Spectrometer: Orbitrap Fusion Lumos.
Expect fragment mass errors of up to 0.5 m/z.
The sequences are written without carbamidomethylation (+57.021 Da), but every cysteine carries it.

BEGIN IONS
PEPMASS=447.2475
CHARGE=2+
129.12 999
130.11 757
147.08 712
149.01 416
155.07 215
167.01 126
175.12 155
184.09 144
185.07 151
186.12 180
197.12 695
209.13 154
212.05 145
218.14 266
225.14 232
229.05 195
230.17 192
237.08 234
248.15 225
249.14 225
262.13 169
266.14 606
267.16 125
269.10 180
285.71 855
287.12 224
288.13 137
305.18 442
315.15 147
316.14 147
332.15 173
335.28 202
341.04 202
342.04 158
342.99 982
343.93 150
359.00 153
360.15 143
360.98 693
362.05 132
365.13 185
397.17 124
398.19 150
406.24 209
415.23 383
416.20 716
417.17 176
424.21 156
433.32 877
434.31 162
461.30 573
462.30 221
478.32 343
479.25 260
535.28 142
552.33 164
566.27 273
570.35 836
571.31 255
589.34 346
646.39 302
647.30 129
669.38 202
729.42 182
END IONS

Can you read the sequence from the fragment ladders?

The precursor m/z of 447.2475 at charge 2+ translates to a neutral mass of 892.480 Da.

y series from the C-terminal end, starting value H2O + H+ (19.018):
y1 147.08: +128.06 = K/Q
y2 248.15: +101.07 = T
y3 305.18: +57.03 = G
y4 433.32: +128.14 = K/Q
y5 570.35: +137.03 = H
y6 669.38: +99.03 = V
Intact peptide (MH+) less the final y ion: 224.11 = a gap that fits H + S (order open)

From the N-terminus, the b series, with one proton (1.007) as its origin:
b2 225.14: +224.13 = a gap that fits H + S (order open)
b4 461.30: +236.16 = a gap that fits H + V (order open)
b5 589.34: +128.04 = K/Q
b6 646.39: +57.05 = G
Taking water and the last b ion from MH+ leaves 229.09 = a gap that fits D + N, or K/Q + T (order open)

Partial sequence: {224.13}VH(K/Q)GT(K/Q).

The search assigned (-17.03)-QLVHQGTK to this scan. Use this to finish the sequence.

(-17.03)-QL weighs 224.116, for the gap of 224.13.
The peptide's calculated mass is 892.477 Da.

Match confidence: 0.99
Annotation:
  129.12 y1-H2O+
  147.08 y1+
  197.12 a2+
  225.14 b2+
  248.15 y2+
  285.71 y5++
  305.18 y3+
  335.28 y6++
  433.32 y4+
  434.31 y4+ iso1
  461.30 b4+
  462.30 b4+ iso1
  552.33 y5-H2O+
  570.35 y5+
  589.34 b5+
  646.39 b6+
  647.30 b6+ iso1
  669.38 y6+
  729.42 b7-H2O+